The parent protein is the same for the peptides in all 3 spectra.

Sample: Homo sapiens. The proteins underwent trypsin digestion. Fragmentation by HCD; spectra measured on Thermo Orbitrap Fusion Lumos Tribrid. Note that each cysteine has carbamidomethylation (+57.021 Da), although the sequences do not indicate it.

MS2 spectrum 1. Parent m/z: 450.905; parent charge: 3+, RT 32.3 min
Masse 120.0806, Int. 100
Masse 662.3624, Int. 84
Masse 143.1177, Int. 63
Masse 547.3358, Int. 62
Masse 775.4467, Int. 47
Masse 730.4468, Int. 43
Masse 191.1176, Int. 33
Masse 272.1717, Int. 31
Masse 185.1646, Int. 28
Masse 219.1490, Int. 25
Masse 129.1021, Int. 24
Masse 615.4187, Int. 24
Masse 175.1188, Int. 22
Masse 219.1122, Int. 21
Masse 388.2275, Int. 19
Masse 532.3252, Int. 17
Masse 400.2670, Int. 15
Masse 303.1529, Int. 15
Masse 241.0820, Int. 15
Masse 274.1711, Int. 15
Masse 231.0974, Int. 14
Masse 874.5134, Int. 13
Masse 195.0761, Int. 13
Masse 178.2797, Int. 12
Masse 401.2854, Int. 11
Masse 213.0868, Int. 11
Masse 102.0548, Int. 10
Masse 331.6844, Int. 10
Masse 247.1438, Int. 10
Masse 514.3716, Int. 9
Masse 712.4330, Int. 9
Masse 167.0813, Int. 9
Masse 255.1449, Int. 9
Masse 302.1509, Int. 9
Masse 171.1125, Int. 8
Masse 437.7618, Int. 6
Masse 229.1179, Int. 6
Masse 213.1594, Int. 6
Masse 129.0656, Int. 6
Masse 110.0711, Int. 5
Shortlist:
1. EEAFVIDFKPR [near certain]
Assigned peaks:
Masse 120.0806, Int. 100 "imm(F)"
Masse 662.3624, Int. 84 "y5"
Masse 143.1177, Int. 63 "unassigned"
Masse 547.3358, Int. 62 "y4"
Masse 775.4467, Int. 47 "y6"
Masse 730.4468, Int. 43 "unassigned"
Masse 191.1176, Int. 33 "int(AF-CO)"
Masse 272.1717, Int. 31 "y2"
Masse 185.1646, Int. 28 "int(VI-CO)"
Masse 219.1490, Int. 25 "int(FV-CO)"
Masse 129.1021, Int. 24 "unassigned"
Masse 615.4187, Int. 24 "unassigned"
Masse 175.1188, Int. 22 "y1"
Masse 219.1122, Int. 21 "int(AF)"
Masse 388.2275, Int. 19 "y6²⁺"
Masse 532.3252, Int. 17 "unassigned"
Masse 400.2670, Int. 15 "y3"
Masse 303.1529, Int. 15 "unassigned"
Masse 241.0820, Int. 15 "b2-H2O"
Masse 274.1711, Int. 15 "y4²⁺"
Masse 231.0974, Int. 14 "a2"
Masse 874.5134, Int. 13 "y7"
Masse 195.0761, Int. 13 "unassigned"
Masse 178.2797, Int. 12 "unassigned"
Masse 401.2854, Int. 11 "unassigned"
Masse 213.0868, Int. 11 "unassigned"
Masse 102.0548, Int. 10 "a1"
Masse 331.6844, Int. 10 "y5²⁺"
Masse 247.1438, Int. 10 "int(FV)"
Masse 514.3716, Int. 9 "unassigned"
Masse 712.4330, Int. 9 "unassigned"
Masse 167.0813, Int. 9 "unassigned"
Masse 255.1449, Int. 9 "y2-NH3"
Masse 302.1509, Int. 9 "unassigned"
Masse 171.1125, Int. 8 "unassigned"
Masse 437.7618, Int. 6 "y7²⁺"
Masse 229.1179, Int. 6 "int(ID)"
Masse 213.1594, Int. 6 "int(VI)"
Masse 129.0656, Int. 6 "unassigned"
Masse 110.0711, Int. 5 "unassigned"

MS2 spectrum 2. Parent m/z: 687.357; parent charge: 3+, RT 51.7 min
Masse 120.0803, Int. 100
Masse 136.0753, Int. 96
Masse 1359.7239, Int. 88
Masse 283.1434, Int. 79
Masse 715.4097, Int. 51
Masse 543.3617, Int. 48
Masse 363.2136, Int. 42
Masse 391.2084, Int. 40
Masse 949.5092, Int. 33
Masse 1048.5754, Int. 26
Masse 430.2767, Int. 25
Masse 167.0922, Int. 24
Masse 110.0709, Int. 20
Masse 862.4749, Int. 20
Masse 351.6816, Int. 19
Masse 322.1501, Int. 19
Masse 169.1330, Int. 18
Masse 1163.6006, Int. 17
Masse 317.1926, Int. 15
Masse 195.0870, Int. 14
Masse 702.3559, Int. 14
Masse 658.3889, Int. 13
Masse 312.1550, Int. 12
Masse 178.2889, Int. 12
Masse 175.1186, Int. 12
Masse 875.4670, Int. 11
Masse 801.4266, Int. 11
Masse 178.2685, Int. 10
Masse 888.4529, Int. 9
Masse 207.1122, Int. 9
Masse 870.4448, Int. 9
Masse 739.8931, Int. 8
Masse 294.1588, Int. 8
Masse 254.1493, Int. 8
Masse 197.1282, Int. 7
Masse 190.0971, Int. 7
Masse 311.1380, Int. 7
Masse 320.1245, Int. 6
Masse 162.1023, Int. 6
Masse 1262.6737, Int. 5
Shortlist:
1. FYPVGHPVDVSFGDLLAAR [near certain]
Assigned peaks:
Masse 120.0803, Int. 100 "imm(F)"
Masse 136.0753, Int. 96 "imm(Y)"
Masse 1359.7239, Int. 88 "y13"
Masse 283.1434, Int. 79 "a2"
Masse 715.4097, Int. 51 "y7"
Masse 543.3617, Int. 48 "y5"
Masse 363.2136, Int. 42 "unassigned"
Masse 391.2084, Int. 40 "int(PVGH)"
Masse 949.5092, Int. 33 "y9"
Masse 1048.5754, Int. 26 "y10"
Masse 430.2767, Int. 25 "y4"
Masse 167.0922, Int. 24 "int(GH-CO)"
Masse 110.0709, Int. 20 "imm(H)"
Masse 862.4749, Int. 20 "y8"
Masse 351.6816, Int. 19 "unassigned"
Masse 322.1501, Int. 19 "unassigned"
Masse 169.1330, Int. 18 "int(PV-CO)"
Masse 1163.6006, Int. 17 "y11"
Masse 317.1926, Int. 15 "y3"
Masse 195.0870, Int. 14 "int(GH)"
Masse 702.3559, Int. 14 "unassigned"
Masse 658.3889, Int. 13 "y6"
Masse 312.1550, Int. 12 "int(PVD)"
Masse 178.2889, Int. 12 "unassigned"
Masse 175.1186, Int. 12 "y1"
Masse 875.4670, Int. 11 "y17²⁺"
Masse 801.4266, Int. 11 "unassigned"
Masse 178.2685, Int. 10 "unassigned"
Masse 888.4529, Int. 9 "unassigned"
Masse 207.1122, Int. 9 "unassigned"
Masse 870.4448, Int. 9 "unassigned"
Masse 739.8931, Int. 8 "y14-H2O²⁺"
Masse 294.1588, Int. 8 "unassigned"
Masse 254.1493, Int. 8 "int(PVG)"
Masse 197.1282, Int. 7 "int(PV)"
Masse 190.0971, Int. 7 "unassigned"
Masse 311.1380, Int. 7 "b2"
Masse 320.1245, Int. 6 "int(FGD)"
Masse 162.1023, Int. 6 "unassigned"
Masse 1262.6737, Int. 5 "y12"

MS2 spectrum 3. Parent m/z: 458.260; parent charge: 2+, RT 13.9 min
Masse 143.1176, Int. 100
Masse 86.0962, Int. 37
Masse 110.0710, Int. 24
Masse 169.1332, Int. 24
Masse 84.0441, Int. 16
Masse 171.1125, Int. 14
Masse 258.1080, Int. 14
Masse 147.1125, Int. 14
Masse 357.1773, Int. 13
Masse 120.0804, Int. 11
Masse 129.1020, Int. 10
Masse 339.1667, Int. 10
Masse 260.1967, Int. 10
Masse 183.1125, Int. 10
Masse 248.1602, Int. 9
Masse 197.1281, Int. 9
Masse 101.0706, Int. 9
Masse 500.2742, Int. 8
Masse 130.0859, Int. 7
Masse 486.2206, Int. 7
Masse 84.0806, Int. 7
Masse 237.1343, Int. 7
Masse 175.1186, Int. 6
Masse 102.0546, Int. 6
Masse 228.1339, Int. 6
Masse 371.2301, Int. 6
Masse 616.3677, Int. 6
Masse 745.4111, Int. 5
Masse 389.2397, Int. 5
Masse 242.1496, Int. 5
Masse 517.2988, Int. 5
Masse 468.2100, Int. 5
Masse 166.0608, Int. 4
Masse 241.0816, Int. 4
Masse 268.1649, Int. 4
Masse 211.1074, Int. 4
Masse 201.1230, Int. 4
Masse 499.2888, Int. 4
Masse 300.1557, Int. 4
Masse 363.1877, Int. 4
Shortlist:
1. GIEVQEIK [near certain]
Assigned peaks:
Masse 143.1176, Int. 100 "a2"
Masse 86.0962, Int. 37 "imm(L/I)"
Masse 110.0710, Int. 24 "unassigned"
Masse 169.1332, Int. 24 "unassigned"
Masse 84.0441, Int. 16 "imm(E-H2O)"
Masse 171.1125, Int. 14 "b2"
Masse 258.1080, Int. 14 "int(QE)"
Masse 147.1125, Int. 14 "y1"
Masse 357.1773, Int. 13 "int(EVQ)"
Masse 120.0804, Int. 11 "unassigned"
Masse 129.1020, Int. 10 "y1-H2O"
Masse 339.1667, Int. 10 "int(EVQ-H2O)"
Masse 260.1967, Int. 10 "y2"
Masse 183.1125, Int. 10 "unassigned"
Masse 248.1602, Int. 9 "unassigned"
Masse 197.1281, Int. 9 "unassigned"
Masse 101.0706, Int. 9 "imm(Q)"
Masse 500.2742, Int. 8 "y4-NH3"
Masse 130.0859, Int. 7 "y1-NH3"
Masse 486.2206, Int. 7 "int(EVQE)"
Masse 84.0806, Int. 7 "imm(K-NH3)"
Masse 237.1343, Int. 7 "unassigned"
Masse 175.1186, Int. 6 "unassigned"
Masse 102.0546, Int. 6 "imm(E)"
Masse 228.1339, Int. 6 "int(VQ)"
Masse 371.2301, Int. 6 "y3-H2O"
Masse 616.3677, Int. 6 "y5"
Masse 745.4111, Int. 5 "y6"
Masse 389.2397, Int. 5 "y3"
Masse 242.1496, Int. 5 "unassigned"
Masse 517.2988, Int. 5 "y4"
Masse 468.2100, Int. 5 "unassigned"
Masse 166.0608, Int. 4 "unassigned"
Masse 241.0816, Int. 4 "unassigned"
Masse 268.1649, Int. 4 "unassigned"
Masse 211.1074, Int. 4 "unassigned"
Masse 201.1230, Int. 4 "unassigned"
Masse 499.2888, Int. 4 "y4-H2O"
Masse 300.1557, Int. 4 "b3"
Masse 363.1877, Int. 4 "unassigned"

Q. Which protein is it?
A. Peptidyl-glycine alpha-amidating monooxygenase (PAM, P19021).

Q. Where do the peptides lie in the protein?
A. EEAFVIDFKPR (85-95), FYPVGHPVDVSFGDLLAAR (269-287), GIEVQEIK (821-828).

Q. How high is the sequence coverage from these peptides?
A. 4% (38 of 973 residues).